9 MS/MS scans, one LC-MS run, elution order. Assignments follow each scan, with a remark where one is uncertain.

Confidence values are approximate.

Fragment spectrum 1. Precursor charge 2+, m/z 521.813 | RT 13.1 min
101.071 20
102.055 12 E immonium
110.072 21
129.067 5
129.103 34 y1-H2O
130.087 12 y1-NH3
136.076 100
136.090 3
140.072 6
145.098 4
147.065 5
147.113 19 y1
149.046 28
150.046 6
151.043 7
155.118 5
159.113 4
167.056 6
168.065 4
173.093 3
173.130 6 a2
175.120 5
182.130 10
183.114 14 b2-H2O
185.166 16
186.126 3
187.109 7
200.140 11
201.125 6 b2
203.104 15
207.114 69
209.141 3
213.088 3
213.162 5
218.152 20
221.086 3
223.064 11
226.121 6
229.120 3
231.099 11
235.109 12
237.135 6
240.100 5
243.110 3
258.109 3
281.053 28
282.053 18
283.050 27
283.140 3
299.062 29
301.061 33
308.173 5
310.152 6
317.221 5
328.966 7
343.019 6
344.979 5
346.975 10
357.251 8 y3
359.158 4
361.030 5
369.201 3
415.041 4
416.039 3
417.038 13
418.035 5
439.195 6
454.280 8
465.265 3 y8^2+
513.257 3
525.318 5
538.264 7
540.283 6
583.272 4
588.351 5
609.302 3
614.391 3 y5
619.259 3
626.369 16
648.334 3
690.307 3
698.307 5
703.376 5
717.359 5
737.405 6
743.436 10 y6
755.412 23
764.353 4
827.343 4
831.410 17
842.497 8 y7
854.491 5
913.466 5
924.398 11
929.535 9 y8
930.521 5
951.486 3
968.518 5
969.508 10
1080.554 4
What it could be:
1) LSVEEKPIK (confidence 90%)
Calculated monoisotopic mass: 1041.6070 Da
Organism: Saccharomyces cerevisiae

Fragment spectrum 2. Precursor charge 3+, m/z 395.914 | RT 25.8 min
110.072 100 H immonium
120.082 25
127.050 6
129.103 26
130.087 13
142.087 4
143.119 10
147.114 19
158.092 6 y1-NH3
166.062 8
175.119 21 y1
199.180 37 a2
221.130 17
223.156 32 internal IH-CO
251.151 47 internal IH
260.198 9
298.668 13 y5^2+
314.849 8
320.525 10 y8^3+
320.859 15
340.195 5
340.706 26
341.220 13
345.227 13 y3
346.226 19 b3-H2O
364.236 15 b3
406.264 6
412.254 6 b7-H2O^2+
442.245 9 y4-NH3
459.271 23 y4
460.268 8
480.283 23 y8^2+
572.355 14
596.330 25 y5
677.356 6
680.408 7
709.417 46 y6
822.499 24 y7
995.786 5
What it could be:
1) LIHLLHNGLR (confidence 99%)
Calculated monoisotopic mass: 1184.7142 Da
Organism: Saccharomyces cerevisiae

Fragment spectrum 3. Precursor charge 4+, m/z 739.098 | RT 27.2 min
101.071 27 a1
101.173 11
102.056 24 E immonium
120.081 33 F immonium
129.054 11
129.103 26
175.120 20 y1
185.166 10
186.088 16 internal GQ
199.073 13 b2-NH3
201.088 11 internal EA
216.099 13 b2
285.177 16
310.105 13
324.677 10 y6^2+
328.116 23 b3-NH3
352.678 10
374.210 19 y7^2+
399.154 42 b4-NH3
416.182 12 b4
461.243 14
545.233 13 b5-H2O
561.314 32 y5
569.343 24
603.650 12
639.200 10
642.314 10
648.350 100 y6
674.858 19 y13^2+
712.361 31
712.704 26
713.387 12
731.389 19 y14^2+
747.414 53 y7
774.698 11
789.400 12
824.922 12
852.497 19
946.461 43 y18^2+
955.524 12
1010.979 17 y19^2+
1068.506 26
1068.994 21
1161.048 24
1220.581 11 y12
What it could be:
1) QSEAFAGQNEDEADLKDDGSVVSGSNKR (confidence 90%)
Calculated monoisotopic mass: 2952.3333 Da
Organism: Saccharomyces cerevisiae

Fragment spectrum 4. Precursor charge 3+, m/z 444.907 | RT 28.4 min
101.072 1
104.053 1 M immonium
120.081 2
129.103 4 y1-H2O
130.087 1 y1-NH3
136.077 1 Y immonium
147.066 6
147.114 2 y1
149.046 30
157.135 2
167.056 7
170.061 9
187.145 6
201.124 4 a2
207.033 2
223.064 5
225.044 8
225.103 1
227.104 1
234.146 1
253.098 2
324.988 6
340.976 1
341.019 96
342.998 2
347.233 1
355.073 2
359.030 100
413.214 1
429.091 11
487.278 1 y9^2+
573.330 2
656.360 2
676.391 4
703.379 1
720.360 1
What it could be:
1) DLMPGNKPYIGK (confidence 60%)

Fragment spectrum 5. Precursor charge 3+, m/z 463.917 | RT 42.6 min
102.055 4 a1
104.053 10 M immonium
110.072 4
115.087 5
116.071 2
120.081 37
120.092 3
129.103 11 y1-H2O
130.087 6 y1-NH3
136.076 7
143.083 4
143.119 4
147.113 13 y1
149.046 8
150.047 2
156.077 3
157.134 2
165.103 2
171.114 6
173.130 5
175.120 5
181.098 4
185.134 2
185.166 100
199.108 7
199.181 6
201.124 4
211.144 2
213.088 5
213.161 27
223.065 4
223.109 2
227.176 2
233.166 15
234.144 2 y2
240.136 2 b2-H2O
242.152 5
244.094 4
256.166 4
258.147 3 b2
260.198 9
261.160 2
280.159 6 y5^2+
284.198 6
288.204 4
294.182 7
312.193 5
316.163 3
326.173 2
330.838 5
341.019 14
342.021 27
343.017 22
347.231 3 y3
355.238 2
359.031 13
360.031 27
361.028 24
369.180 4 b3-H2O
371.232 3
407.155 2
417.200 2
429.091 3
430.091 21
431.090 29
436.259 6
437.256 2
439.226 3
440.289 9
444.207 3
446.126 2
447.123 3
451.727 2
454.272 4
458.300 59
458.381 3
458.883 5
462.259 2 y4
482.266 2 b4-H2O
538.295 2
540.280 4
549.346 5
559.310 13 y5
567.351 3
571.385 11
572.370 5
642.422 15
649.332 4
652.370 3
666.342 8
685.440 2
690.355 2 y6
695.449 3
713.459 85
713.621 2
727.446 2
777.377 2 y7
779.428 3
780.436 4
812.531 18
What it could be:
1) EKEILSMPDLSK (confidence 90%)
Calculated monoisotopic mass: 1388.7221 Da
Organism: Saccharomyces cerevisiae

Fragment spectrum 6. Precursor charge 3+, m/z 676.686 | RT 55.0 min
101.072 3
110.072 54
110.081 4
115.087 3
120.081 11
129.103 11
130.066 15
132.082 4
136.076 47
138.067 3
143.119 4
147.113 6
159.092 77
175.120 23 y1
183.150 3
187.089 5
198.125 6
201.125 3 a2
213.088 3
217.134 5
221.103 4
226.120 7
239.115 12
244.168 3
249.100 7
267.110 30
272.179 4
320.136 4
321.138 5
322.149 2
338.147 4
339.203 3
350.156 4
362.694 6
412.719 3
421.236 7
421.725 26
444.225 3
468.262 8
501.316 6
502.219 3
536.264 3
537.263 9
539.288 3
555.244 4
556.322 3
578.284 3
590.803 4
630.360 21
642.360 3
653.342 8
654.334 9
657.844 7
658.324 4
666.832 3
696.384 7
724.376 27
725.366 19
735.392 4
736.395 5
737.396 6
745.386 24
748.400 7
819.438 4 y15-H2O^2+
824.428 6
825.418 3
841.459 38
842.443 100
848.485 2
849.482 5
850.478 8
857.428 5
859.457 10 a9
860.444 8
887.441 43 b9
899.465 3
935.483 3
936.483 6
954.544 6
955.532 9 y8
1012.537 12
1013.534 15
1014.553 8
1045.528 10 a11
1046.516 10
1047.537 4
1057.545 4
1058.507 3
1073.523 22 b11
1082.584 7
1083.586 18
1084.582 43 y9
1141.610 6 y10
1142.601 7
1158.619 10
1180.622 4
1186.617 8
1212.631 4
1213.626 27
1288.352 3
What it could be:
1) LDSGISSNLGEEEVVNPLR (confidence 35%)

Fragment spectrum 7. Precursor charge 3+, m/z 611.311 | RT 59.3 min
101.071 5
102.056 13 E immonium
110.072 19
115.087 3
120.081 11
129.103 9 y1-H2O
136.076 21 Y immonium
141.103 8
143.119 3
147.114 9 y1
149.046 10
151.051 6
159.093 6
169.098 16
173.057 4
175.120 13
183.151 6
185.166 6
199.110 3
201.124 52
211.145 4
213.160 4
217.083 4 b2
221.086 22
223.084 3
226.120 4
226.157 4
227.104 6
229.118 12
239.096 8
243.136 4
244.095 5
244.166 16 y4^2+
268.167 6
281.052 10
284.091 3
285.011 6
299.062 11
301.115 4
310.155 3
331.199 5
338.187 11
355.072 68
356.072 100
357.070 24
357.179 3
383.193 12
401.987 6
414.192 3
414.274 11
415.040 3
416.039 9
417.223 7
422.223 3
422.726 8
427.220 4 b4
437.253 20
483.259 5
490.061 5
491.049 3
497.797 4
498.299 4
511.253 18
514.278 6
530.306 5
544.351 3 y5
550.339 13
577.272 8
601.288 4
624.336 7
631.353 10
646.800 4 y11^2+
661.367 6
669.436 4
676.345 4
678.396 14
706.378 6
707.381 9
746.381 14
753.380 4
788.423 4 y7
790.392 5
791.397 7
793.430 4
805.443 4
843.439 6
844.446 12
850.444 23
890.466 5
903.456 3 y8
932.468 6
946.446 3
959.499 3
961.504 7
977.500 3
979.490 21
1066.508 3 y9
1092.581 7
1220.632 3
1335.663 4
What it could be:
1) TDIPIPEYDEDGNLLK (confidence 90%)
Calculated monoisotopic mass: 1830.8887 Da
Organism: Saccharomyces cerevisiae

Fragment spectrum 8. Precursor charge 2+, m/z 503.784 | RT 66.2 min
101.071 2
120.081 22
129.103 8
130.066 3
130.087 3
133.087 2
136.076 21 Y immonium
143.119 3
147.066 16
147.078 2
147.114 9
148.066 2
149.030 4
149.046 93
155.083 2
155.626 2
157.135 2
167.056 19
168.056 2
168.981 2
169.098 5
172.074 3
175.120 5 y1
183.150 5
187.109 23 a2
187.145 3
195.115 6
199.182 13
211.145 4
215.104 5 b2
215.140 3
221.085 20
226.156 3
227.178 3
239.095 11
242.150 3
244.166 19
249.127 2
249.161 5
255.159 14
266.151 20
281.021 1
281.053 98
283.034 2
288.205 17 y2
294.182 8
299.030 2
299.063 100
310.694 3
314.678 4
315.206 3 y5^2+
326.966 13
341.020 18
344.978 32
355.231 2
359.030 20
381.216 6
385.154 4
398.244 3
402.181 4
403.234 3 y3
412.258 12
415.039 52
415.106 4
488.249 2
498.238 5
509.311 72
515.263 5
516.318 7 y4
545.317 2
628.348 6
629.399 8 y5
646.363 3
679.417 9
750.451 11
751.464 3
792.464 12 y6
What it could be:
1) DVYLLDLR (confidence 90%)
Calculated monoisotopic mass: 1005.5495 Da
Organism: Saccharomyces cerevisiae

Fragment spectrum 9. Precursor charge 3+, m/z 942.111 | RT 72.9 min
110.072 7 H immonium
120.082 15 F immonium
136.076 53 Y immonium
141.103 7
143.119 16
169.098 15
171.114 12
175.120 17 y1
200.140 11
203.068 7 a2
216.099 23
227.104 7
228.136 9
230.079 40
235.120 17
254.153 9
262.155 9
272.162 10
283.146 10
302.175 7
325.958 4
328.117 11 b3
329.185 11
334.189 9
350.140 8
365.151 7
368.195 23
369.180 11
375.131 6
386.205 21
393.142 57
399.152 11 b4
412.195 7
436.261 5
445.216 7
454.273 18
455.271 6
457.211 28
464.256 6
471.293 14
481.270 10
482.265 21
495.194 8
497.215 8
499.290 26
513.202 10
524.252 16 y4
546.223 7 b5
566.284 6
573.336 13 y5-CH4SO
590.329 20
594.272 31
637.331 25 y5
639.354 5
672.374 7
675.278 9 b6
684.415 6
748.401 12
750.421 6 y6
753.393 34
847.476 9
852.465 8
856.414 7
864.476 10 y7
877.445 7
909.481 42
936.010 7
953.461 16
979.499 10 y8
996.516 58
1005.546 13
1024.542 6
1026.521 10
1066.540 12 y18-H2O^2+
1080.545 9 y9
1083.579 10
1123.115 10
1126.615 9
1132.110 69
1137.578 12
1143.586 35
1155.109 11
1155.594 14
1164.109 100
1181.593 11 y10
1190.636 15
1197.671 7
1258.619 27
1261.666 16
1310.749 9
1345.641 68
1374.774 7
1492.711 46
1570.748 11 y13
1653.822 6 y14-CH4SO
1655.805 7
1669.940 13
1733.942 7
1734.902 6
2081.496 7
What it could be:
1) DDPAFEVPHVFPEYTTDNIITM[+15.9949]TR (confidence 90%)
Calculated monoisotopic mass: 2823.3062 Da
Organism: Saccharomyces cerevisiae

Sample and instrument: The sample is from Saccharomyces cerevisiae. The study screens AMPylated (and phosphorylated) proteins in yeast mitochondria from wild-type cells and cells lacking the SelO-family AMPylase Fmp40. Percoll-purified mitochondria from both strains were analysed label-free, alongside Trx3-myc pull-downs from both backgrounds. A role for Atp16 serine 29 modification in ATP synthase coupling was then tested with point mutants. Percoll-gradient purified mitochondria from YPGlyA-grown cells, guanidine lysis, acetone precipitation, tryptic digestion; Evosep One with Orbitrap Exploris 480, DDA positive mode; searches include phosphoadenosine (HKSTY) and phosphorylation variable modifications. Digestion protease: trypsin. Tandem mass spectra were obtained by HCD.